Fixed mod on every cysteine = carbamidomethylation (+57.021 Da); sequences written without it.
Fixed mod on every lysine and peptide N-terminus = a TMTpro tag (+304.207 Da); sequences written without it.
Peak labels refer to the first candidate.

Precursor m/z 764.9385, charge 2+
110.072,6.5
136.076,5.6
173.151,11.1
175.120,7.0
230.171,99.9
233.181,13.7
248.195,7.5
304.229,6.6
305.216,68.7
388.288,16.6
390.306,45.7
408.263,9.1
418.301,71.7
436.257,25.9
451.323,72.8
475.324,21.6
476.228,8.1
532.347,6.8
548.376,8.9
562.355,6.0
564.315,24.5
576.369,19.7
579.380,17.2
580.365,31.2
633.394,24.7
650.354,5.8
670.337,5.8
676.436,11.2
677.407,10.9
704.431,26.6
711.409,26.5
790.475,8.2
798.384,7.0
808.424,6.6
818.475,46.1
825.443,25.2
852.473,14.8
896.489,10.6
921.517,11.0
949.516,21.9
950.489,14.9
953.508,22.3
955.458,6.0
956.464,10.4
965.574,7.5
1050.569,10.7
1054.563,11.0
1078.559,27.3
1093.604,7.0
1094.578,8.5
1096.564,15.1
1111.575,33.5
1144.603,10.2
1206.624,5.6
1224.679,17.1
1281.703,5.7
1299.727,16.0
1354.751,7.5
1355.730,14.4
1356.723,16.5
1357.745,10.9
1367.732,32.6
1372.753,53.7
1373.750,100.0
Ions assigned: 451.323 y1 +K | 580.365 y2 +E | 711.409 y3 +M | 825.443 y4 +N | 896.489 y5 +A | 953.508 y6 +G | 1054.563 y7 +T | 1111.575 y8 +G | 418.301 b1 +L | 475.324 b2 +G | 576.369 b3 +T | 633.394 b4 +G | 704.431 b5 +A | 818.475 b6 +N | 949.516 b7 +M | 1078.559 b8 +E | 562.355 y2-H2O | 808.424 y4-NH3 | 390.306 a1 | 548.376 a3 | 676.436 a5 | 790.475 a6 | 921.517 a7 | 1050.569 a8 | 305.216 tag ion
Suggested sequence: LGTGANMEK (99%)
PTMs: only the fixed ones
Monoisotopic mass: 1527.8576 Da
Error: +3.2 ppm
Share of listed intensity explained: 50%
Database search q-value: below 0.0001
Measured neutral mass: 1527.862 Da
Stretches of unproven order: none

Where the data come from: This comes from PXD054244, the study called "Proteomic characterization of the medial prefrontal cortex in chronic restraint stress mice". Sampled organism(s): Mus musculus. Sample details: material: medial prefrontal cortex. Proteins were cut into peptides with trypsin. Data were collected on Orbitrap Fusion Lumos.